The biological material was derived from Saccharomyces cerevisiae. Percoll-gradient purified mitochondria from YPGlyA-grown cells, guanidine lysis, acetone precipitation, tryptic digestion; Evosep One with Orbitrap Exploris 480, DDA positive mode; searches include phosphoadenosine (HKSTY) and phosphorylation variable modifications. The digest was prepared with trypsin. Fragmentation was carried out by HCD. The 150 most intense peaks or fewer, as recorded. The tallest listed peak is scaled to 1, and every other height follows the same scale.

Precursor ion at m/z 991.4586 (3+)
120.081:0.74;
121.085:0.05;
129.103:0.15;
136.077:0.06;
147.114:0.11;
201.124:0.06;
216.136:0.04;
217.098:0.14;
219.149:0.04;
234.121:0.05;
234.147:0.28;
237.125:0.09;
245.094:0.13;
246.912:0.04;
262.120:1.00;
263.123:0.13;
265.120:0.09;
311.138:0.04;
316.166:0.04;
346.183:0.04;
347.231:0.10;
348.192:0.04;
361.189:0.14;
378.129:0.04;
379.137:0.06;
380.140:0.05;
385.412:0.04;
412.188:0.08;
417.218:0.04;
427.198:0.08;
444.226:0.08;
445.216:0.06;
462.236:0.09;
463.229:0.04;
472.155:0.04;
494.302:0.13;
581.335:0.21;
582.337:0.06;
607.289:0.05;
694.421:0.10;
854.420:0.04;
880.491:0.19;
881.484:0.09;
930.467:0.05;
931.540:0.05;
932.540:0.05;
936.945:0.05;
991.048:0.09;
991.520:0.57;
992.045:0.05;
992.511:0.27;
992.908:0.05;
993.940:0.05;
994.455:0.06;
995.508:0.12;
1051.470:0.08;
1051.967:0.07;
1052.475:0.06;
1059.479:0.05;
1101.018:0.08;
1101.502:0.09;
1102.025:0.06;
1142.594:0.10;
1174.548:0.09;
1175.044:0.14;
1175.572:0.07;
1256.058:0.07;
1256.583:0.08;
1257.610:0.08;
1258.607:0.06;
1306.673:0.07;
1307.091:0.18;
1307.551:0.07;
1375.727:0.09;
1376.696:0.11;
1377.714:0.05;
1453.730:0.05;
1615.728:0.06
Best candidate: FNVTYFVDDKQDDQDFDGEISFISK 0.99
PTMs: none; Theoretical neutral mass: 2971.3400 Da; Bond coverage: 19 of 24
Fragment assignments: y1 at 147.114; y2 at 234.147; y3 at 347.231; y4 at 494.302; y5 at 581.335; y6 at 694.421; y8 at 880.491; y9 at 995.508; y10 at 1142.594; y11 at 1257.610; y14 at 1615.728; y17^2+ at 993.940; y18^2+ at 1051.470; y19^2+ at 1101.018; y20^2+ at 1174.548; y21^2+ at 1256.058; b2 at 262.120; b3 at 361.189; b4 at 462.236; b9 at 1101.502; y1-H2O at 129.103; y2-H2O at 216.136; b2-NH3 at 245.094; b4-H2O at 444.226; b4-NH3 at 445.216; b5-H2O at 607.289; b7-NH3 at 854.420; a2 at 234.121; int. VT at 201.124; int. TY-CO at 237.125; int. TY at 265.120; int. TYF at 412.188; imm(F) at 120.081; imm(Y) at 136.077; imm(F) 13C at 121.085; b2 13C at 263.123; y5 13C at 582.337; y18^2+ 13C at 1051.967; y18^2+ 13C2 at 1052.475; y20^2+ 13C at 1175.044; y11 13C at 1258.607